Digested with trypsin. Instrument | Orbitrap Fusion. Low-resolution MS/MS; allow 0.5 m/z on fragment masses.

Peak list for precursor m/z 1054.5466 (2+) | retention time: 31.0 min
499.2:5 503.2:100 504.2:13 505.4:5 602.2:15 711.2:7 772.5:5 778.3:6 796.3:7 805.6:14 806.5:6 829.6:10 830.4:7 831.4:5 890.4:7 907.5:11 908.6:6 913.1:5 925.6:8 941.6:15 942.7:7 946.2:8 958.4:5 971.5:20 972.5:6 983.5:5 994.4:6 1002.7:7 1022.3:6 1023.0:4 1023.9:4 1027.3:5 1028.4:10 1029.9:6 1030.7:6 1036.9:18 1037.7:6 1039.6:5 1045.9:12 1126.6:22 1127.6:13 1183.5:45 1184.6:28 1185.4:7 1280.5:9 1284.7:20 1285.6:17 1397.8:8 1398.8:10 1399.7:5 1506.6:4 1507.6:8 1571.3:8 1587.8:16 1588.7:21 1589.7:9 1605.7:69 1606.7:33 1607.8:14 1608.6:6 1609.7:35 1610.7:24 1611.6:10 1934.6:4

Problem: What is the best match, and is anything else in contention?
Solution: {"LIGTNPDLTGPAEGGLVPAC(+57.02)R": 0.99}

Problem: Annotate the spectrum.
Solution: 503.2 = y4 | 602.2 = y5 | 772.5 = y7 | 829.6 = y8 | 958.4 = y9 | 1126.6 = y11 | 1183.5 = y12 | 1284.7 = y13 | 1397.8 = y14 | 1609.7 = y16 | 805.6 = y16++ | 913.1 = y18++ | 499.2 = b5 | 711.2 = b7 | 925.6 = b9 | 1506.6 = b16 | 1605.7 = b17 | 907.5 = b9-H2O | 1587.8 = b17-H2O | 1588.7 = b17-NH3 | 941.6 = y19++ or y9-NH3 | 504.2 = y4 M+1 | 1127.6 = y11 M+1 | 1184.6 = y12 M+1 | 1285.6 = y13 M+1 | 1589.7 = b17-NH3 M+1 | 1606.7 = b17 M+1 | 1610.7 = y16 M+1